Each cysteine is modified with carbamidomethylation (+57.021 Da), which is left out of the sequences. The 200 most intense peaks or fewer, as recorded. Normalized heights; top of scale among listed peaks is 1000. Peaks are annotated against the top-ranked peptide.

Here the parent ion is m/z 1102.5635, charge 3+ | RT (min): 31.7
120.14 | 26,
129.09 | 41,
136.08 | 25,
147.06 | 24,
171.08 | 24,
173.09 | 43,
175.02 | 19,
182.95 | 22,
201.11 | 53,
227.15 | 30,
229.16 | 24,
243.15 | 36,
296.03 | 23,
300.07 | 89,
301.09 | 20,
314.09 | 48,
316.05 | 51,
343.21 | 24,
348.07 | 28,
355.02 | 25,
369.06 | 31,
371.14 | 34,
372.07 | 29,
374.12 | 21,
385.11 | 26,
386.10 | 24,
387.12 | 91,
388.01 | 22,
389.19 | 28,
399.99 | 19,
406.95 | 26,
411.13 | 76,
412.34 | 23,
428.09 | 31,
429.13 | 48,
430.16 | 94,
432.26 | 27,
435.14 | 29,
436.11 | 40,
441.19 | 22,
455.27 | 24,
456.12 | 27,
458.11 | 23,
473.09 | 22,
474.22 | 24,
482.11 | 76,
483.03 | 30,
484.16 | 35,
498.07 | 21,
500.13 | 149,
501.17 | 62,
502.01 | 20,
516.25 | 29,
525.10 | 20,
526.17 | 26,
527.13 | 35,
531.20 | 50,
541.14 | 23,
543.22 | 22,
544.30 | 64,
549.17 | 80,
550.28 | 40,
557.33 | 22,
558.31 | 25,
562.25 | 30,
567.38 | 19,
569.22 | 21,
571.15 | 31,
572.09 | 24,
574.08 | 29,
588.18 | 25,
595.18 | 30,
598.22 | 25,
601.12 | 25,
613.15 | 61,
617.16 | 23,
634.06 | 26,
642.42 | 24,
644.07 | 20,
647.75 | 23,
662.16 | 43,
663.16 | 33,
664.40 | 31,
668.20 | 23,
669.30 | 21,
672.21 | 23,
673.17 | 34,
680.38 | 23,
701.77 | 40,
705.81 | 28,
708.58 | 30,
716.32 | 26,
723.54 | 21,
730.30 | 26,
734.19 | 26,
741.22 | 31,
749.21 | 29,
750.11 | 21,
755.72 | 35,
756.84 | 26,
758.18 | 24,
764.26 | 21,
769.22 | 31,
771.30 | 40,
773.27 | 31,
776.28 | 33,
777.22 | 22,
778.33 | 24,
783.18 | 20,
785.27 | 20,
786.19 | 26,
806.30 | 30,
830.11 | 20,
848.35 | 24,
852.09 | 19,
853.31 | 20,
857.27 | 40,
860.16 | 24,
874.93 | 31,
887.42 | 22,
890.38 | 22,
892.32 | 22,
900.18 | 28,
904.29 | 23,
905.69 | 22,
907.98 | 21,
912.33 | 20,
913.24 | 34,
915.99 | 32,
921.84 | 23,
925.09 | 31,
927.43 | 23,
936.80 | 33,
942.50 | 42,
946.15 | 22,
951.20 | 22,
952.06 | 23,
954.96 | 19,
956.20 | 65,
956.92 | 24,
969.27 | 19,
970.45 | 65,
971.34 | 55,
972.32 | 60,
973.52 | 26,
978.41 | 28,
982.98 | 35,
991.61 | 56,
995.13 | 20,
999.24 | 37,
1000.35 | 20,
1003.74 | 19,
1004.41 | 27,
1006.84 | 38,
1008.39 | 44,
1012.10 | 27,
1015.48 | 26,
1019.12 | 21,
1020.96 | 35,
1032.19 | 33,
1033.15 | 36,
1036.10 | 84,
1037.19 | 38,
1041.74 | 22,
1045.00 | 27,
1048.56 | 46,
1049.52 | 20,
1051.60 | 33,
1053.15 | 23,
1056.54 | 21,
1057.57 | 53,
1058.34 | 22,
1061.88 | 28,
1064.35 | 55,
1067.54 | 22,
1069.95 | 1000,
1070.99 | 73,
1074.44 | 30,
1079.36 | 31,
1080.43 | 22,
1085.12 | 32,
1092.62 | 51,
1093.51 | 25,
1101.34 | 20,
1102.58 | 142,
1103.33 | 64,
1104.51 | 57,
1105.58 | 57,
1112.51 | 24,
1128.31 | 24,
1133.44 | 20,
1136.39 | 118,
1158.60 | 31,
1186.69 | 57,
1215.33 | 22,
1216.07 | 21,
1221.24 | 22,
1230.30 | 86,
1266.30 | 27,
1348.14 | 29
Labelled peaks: 147.06 y_1; 430.16 y_4; 544.30 y_5; 970.45 y_9; 1057.57 y_10; 1136.39 y_21^2; 1230.30 y_23^2; 314.09 b_3; 500.13 b_5; 613.15 b_6; 776.28 b_7; 1036.10 y_19^2 or y_29^3; 136.08 imm. Y; 501.17 b_5+i; 777.22 b_7+i
Proposed peptide: EAIDAIYASTSLEAQQESIVESLANKNPSVK
Assignment confidence: very high
Competing matches: -
Elemental formula: C142H233N37O53 | Calculated monoisotopic mass: 3304.6674 Da | Mass error: +0.4 ppm | Bond coverage: 11 of 30 | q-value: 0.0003 | Protein: Microtubule associated protein (msps, Q9U5W6) | Residues: 383-413

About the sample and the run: Species in the dataset: Drosophila melanogaster and Homo sapiens. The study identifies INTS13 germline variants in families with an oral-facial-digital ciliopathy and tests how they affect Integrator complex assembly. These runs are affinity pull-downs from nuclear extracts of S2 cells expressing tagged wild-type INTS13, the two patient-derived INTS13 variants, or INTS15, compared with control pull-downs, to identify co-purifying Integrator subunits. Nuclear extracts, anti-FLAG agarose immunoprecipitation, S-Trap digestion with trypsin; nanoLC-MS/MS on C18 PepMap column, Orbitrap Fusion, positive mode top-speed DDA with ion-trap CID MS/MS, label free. Sample details: strain: S2. Cleaved with trypsin. The measurements were made on Orbitrap Fusion. Fragments were measured at unit resolution, so match them within 0.5 m/z.